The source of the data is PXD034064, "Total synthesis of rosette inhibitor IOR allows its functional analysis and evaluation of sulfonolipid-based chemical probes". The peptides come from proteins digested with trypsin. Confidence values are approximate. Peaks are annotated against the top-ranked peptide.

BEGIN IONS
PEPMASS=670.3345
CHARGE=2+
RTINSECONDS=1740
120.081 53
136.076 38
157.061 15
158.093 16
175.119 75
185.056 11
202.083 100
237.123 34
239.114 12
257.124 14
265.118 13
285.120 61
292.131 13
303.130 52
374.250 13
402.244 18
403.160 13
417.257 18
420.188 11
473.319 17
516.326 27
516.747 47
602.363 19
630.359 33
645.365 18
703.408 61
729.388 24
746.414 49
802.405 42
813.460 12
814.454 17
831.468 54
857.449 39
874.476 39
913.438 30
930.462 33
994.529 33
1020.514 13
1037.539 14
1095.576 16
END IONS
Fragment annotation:
175.119 → y1 +R
417.257 → y3 +AK[Carbamyl]
516.326 → y4 +V
645.365 → y5 +E
746.414 → y6 +T
874.476 → y7 +Q
1037.539 → y8 +Y
202.083 → b2 +SN
303.130 → b3 +T
158.093 → y1-NH3
729.388 → y6-NH3
857.449 → y7-NH3
1020.514 → y8-NH3
185.056 → b2-NH3
285.120 → b3-H2O
237.123 → internal TY-CO
265.118 → internal TY
292.131 → internal YQ
136.076 → imm. Y
First choice: SNTYQTEVAK[Carbamyl]R, 0.80
Measured neutral mass: 1338.654 Da